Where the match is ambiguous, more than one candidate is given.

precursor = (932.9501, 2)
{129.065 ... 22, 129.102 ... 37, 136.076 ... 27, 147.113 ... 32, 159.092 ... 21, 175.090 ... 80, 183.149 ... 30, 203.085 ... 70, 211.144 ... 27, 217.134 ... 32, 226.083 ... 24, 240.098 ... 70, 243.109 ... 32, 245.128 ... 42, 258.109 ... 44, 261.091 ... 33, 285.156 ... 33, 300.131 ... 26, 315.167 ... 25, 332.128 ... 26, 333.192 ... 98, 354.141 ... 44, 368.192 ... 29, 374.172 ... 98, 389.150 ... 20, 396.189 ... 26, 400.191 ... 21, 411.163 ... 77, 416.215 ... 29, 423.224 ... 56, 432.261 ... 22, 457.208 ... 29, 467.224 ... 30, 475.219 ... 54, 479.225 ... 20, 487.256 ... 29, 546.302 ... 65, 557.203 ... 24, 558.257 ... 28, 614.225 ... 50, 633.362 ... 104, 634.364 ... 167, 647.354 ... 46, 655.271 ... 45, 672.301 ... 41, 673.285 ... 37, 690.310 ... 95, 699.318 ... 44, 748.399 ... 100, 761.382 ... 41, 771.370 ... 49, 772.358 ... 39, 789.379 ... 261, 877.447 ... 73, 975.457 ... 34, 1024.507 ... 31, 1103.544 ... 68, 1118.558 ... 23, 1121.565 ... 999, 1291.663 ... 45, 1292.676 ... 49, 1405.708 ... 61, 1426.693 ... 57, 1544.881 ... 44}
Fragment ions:
- y_1 +K, 147.113
- y_2 +W, 333.192
- y_3 +V, 432.261
- y_4 +N, 546.302
- y_5 +T, 647.354
- y_6 +T, 748.399
- y_7 +E, 877.447
- y_8 +F, 1024.507
- y_9 +P, 1121.565
- y_11 +GL, 1291.663
- y_12 +N, 1405.708
- b_2 +AM, 203.085
- b_3 +E, 332.128
- y_1-H2O, 129.102
- y_9-H2O, 1103.544
- b_5-NH3, 557.203
- b_6-NH3, 614.225
- a_2, 175.090
- int LP-CO, 183.149
- int LP, 211.144
- int PF-CO, 217.134
- int EQ-H2O, 240.098
- int QN, 243.109
- int PF, 245.128
- int EQ, 258.109
- int ME, 261.091
- int NGL, 285.156
- int QNG, 300.131
- int TNV, 315.167
- int PFE, 374.172
- int MEQ, 389.150
- int TTNV, 416.215
- int PFET, 475.219
- int LPFE, 487.256
- int PFETTN, 690.310
- immonium W, 159.092
- y_11 iso1, 1292.676
Proposed peptides:
#1 AMEQNGLPFETTNVWK (confidence 99%)
Calculated monoisotopic mass: 1863.8825 Da; Mass error: +1.7 ppm; Intensity explained: 66%; Cleavages seen: 13 of 15; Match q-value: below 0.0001; Stretches of unproven order: A1-M2, G6-L7

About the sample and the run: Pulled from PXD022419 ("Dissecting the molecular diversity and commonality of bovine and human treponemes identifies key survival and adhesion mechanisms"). Sample conditions: organism: Treponema phagedenis; material: cell pellet. Proteins were cut into peptides with trypsin. Spectra were acquired on Q Exactive.